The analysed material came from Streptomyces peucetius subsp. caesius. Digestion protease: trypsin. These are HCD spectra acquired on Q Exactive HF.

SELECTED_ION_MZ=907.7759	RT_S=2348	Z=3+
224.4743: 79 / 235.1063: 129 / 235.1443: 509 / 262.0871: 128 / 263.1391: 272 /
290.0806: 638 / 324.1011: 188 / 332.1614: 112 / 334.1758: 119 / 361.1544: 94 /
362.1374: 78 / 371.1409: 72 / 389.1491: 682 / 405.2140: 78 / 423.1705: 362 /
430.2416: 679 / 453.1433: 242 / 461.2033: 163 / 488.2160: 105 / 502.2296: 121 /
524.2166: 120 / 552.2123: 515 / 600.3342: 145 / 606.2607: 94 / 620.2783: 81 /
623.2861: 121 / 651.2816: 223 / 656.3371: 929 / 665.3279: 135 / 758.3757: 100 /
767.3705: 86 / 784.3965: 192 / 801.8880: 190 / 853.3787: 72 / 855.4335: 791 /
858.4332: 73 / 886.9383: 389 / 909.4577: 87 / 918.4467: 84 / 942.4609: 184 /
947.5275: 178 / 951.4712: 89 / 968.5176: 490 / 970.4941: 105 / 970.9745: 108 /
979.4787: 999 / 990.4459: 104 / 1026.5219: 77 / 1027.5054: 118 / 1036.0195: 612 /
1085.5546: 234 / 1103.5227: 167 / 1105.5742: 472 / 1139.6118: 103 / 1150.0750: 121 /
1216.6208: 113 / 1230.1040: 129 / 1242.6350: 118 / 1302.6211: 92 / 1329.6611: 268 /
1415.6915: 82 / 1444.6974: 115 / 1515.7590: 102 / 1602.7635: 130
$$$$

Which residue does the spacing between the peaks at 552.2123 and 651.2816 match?
The residue matching the gap of 99.0693 is valine (V), residue mass 99.0684.

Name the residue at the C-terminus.
Arginine, R.

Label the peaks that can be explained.
430.2416 [y(4)]; 656.3371 [y(6) +PE]; 784.3965 [y(7) +Q]; 855.4335 [y(8) +A]; 968.5176 [y(9) +I]; 1105.5742 [y(10) +H]; 1242.6350 [y(11) +H]; 1329.6611 [y(12) +S]; 1444.6974 [y(13) +D]; 758.3757 [y(14)^2 +A]; 1602.7635 [y(15) +S]; 801.8880 [y(15)^2]; 858.4332 [y(16)^2 +L]; 886.9383 [y(17)^2 +G]; 979.4787 [y(19)^2 +GQ]; 1036.0195 [y(20)^2 +L]; 1085.5546 [y(21)^2 +V]; 1150.0750 [y(22)^2 +E]; 263.1391 [b(2) +VY]; 423.1705 [b(3) +C[+57.0215]]; 552.2123 [b(4) +E]; 651.2816 [b(5) +V]; 767.3705 [y(7)-NH3]; 942.4609 [y(18)-NH3^2]; 970.9745 [y(19)-NH3^2]; 1027.5054 [y(20)-NH3^2]; 1302.6211 [y(24)-H2O^2]; 235.1443 [a(2)]; 524.2166 [a(4)]; 623.2861 [a(5)]; 262.0871 [internal C[+57.0215]E-CO]; 290.0806 [internal C[+57.0215]E]; 324.1011 [internal YC[+57.0215]]; 371.1409 [internal C[+57.0215]EV-H2O]; 389.1491 [internal C[+57.0215]EV]; 453.1433 [internal YC[+57.0215]E]

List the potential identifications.
VYC[+57.0215]EVLGQGLSADSHHIAQPEPTGR
Est. probability: 0.99
Runners-up: -

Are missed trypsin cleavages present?
Missed cleavages: none.

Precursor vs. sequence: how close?
Referenced to the computed m/z of 907.7732, the error is +3.0 ppm.

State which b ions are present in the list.
b2, b3, b4 and b5.